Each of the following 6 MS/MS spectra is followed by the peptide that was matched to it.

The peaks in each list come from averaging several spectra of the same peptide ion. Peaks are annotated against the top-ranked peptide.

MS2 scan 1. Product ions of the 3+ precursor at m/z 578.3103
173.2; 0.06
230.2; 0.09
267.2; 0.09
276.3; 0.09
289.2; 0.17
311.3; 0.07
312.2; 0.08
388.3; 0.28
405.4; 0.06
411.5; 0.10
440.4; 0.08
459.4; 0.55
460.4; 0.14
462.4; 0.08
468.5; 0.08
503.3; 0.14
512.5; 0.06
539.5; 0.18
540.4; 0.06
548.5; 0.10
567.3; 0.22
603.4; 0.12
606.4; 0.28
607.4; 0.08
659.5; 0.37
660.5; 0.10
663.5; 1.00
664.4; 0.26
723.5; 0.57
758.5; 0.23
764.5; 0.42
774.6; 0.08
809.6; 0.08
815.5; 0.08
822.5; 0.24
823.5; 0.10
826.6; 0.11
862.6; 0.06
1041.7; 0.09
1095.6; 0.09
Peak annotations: 230.2: b2 | 289.2: y2 | 388.3: y3 | 405.4: b8^2+ | 440.4: b4 | 459.4: y4 | 460.4: y4 iso1 | 539.5: b5 | 540.4: b5 iso1 | 548.5: y10^2+ | 606.4: y5 | 607.4: y5 iso1 | 663.5: y6 | 664.4: y6 iso1 | 764.5: y7 | 809.6: b8 | 1095.6: y10
Rank 1: KTPIVVGNC[Carbamidomethyl]TGFAVNR
How sure: 0.99
Elemental formula: C75H125N23O22S

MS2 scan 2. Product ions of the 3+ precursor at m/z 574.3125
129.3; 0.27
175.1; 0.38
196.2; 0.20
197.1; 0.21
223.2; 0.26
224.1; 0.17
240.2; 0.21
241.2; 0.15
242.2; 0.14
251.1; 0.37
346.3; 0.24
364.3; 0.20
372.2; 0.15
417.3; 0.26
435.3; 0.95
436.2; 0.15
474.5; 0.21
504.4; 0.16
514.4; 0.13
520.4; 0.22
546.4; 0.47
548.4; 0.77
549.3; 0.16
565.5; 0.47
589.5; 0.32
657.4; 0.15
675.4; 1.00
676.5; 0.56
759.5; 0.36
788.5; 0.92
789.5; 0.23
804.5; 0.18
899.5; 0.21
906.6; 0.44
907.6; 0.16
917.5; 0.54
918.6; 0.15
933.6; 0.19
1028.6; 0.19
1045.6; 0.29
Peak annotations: 175.1: y1 | 223.2: a2 | 251.1: b2 | 346.3: b3-H2O | 364.3: b3 | 417.3: y3 | 435.3: b4 | 436.2: b4 iso1 | 514.4: y8-H2O^2+ | 520.4: a5 | 546.4: y4 | 548.4: b5 | 549.3: b5 iso1 | 657.4: y5-H2O | 675.4: y5 | 788.5: y6 | 789.5: y6 iso1 | 804.5: b7 | 899.5: y7-H2O | 917.5: y7 | 918.6: y7 iso1 | 933.6: b8 | 1028.6: b9-H2O or y8-NH3 | 1045.6: y8
Rank 1: HILALQQEIEELER
How sure: 0.99
Elemental formula: C75H125N21O25

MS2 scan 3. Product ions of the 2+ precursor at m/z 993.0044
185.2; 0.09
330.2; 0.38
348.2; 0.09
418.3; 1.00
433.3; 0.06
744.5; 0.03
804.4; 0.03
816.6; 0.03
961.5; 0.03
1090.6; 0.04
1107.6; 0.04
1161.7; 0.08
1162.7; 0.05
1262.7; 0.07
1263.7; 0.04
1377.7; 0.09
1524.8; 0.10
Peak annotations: 330.2: b3-H2O | 348.2: b3 | 418.3: y4 | 433.3: a4 | 816.6: y7 | 1161.7: y11 | 1162.7: y11 iso1 | 1262.7: y12 | 1263.7: y12 iso1 | 1377.7: y13 | 1524.8: y14
Rank 1: FTVIFDTGSSNLWVPSSK
How sure: 0.90
Elemental formula: C92H137N21O28

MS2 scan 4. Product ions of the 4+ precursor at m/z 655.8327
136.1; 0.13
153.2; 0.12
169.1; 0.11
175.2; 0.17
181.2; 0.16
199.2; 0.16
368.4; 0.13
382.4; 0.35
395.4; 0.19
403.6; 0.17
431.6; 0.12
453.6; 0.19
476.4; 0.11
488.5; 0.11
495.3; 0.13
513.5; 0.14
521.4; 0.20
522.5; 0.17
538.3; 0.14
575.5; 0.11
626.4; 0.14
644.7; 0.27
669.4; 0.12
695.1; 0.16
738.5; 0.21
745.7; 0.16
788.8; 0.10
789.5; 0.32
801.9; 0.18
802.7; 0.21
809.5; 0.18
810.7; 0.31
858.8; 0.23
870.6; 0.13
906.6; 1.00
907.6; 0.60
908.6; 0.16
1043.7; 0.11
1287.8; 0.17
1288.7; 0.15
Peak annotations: 136.1: immonium Y | 175.2: y1 | 382.4: b6^2+ | 476.4: y4 | 495.3: b4 | 575.5: y5 | 626.4: b5 | 644.7: y11^2+ | 695.1: y12^2+ | 738.5: y6 | 745.7: y13^2+ | 789.5: b13^2+ | 801.9: y14^2+ | 809.5: y7 | 906.6: y8 | 907.6: y8 iso1 | 1043.7: y9 | 1287.8: y11 | 1288.7: y11 iso1
Rank 1: HIEDMHVRITTPFHPAYVTAER
How sure: 0.99
Elemental formula: C117H178N34O33S

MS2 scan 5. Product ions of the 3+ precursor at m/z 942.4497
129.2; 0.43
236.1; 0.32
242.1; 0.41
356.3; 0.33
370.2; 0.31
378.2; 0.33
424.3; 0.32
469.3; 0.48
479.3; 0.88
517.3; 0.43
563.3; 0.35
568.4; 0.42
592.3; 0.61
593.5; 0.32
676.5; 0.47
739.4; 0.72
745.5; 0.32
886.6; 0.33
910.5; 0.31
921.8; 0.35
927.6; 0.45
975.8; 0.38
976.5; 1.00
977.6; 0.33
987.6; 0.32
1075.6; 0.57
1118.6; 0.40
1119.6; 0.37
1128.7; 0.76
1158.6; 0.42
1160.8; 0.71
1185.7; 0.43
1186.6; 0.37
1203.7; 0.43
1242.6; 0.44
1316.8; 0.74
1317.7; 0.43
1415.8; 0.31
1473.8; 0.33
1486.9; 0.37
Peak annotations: 129.2: y1-H2O | 370.2: y6^2+ | 378.2: y3 | 479.3: y4 | 563.3: b6 | 592.3: y5 | 593.5: y5 iso1 | 676.5: b7 | 739.4: y6 | 886.6: y7 | 910.5: b9 | 1075.6: y20^2+ | 1158.6: y10 | 1473.8: y13
Rank 1: HTGPGLLSM[Oxidation]ANSGINSNGSQFFITC[Carbamidomethyl]AK
How sure: 0.90
Elemental formula: C120H189N35O40S2

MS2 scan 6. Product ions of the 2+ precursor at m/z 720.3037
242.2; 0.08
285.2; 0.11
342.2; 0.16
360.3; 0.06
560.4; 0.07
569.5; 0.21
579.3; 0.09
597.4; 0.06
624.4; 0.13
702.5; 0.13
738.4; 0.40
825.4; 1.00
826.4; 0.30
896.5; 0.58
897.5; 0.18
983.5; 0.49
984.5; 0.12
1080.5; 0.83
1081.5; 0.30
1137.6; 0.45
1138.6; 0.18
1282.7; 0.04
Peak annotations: 285.2: b4-H2O | 342.2: b5-H2O | 360.3: b5 | 569.5: y11^2+ | 597.4: b8-H2O | 702.5: b9 | 738.4: y6 | 825.4: y7 | 826.4: y7 iso1 | 896.5: y8 | 897.5: y8 iso1 | 983.5: y9 | 984.5: y9 iso1 | 1080.5: y10 | 1081.5: y10 iso1 | 1137.6: y11 | 1138.6: y11 iso1
Rank 1: GTGSGPSASC[Carbamidomethyl]C[Carbamidomethyl]SGVR
How sure: 0.90
Elemental formula: C53H90N20O23S2

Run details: The biological source of the sample is Zea mays. Fragmentation used: HCD. Expect fragment mass errors of up to 0.5 m/z.